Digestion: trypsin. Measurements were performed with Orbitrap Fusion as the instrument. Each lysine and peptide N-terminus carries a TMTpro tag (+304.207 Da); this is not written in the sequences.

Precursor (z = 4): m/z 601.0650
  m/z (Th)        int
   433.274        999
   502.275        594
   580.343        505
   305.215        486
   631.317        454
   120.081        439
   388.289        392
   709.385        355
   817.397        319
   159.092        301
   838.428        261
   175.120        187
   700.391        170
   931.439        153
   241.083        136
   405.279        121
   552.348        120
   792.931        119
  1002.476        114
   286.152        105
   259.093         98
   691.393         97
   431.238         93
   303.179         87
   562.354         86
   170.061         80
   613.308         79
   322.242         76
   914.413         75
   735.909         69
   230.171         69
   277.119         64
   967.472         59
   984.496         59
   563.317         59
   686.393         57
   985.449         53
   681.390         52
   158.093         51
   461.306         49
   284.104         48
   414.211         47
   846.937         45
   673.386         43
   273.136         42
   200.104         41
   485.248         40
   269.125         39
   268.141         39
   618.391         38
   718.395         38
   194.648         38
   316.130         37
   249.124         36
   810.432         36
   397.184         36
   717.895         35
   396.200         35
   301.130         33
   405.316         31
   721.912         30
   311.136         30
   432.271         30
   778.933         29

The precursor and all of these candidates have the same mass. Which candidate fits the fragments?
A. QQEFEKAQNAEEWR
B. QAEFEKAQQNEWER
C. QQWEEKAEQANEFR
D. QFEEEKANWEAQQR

Chosen: D (QFEEEKANWEAQQR). Tally of matched b and y ions: 3 for A, 2 for B, 2 for C and 18 for D.

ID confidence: very high
Peak assignments:
* 120.081 = imm(F)
* 158.093 = y1-NH3
* 159.092 = imm(W)
* 175.120 = y1
* 200.104 = int. AQ
* 241.083 = int. EE-H2O
* 249.124 = int. FE-CO
* 259.093 = int. EE
* 273.136 = int. NW-CO
* 277.119 = int. FE
* 286.152 = y2-NH3
* 301.130 = int. NW
* 303.179 = y2
* 305.215 = whole tag
* 316.130 = int. WE
* 405.279 = a1
* 414.211 = y3-NH3
* 431.238 = y3
* 433.274 = b1
* 485.248 = y4-NH3
* 502.275 = y4
* 552.348 = a2
* 562.354 = int. EK
* 563.317 = b2-NH3
* 580.343 = b2
* 613.308 = y5-H2O
* 618.391 = int. KAN
* 631.317 = y5
* 673.386 = int. EEK-H2O
* 681.390 = a3
* 691.393 = int. EEK
* 700.391 = b6++
* 709.385 = b3
* 717.895 = y9++
* 718.395 = y9++ iso1
* 735.909 = b7++
* 792.931 = b8++
* 810.432 = a4
* 817.397 = y6
* 838.428 = b4
* 846.937 = y11++
* 914.413 = y7-NH3
* 931.439 = y7
* 967.472 = b5
* 985.449 = y8-NH3
* 1002.476 = y8